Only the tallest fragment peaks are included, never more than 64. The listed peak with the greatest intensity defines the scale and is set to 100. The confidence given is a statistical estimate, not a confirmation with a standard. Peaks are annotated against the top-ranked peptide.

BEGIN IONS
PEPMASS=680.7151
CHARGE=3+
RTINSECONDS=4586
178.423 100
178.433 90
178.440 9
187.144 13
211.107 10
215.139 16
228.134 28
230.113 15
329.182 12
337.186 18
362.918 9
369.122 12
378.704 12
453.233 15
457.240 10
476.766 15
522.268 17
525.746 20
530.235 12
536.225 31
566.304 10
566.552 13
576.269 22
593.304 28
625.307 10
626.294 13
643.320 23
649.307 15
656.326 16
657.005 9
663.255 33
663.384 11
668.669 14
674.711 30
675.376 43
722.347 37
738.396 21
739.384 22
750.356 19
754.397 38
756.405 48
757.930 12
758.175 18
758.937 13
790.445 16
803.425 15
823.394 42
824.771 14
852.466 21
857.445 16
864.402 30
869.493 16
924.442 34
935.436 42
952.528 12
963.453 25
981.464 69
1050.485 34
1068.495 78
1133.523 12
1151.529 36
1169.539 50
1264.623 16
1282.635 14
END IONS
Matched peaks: 536.225 y4, 649.307 y5 +L, 750.356 y6 +T, 864.402 y7 +N, 935.436 y8 +A, 758.937 y13^2+, 453.233 b4, 674.711 precursor-H2O^3+
Sequence: [Gln->pyro-Glu]-QLLDAKVKLIANTLC[Carbamidomethyl]NSR
Chance of being right: 90%
Calculated mass: 2039.1197 Da
Bond coverage: 7 of 17
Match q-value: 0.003
Neutral mass: 2039.123 Da
Residues the ladder does not order: Q1-D4, K6-I10, C15-R18

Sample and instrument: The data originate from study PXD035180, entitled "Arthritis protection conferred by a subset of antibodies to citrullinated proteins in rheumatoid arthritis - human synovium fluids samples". The analysed material came from Homo sapiens. Conditions of this sample: material: synovial fluid, immunoprecipitated; clinical group: rheumatoid arthritis. Enzyme: trypsin. MS/MS on Orbitrap Fusion Lumos, fragmentation by HCD.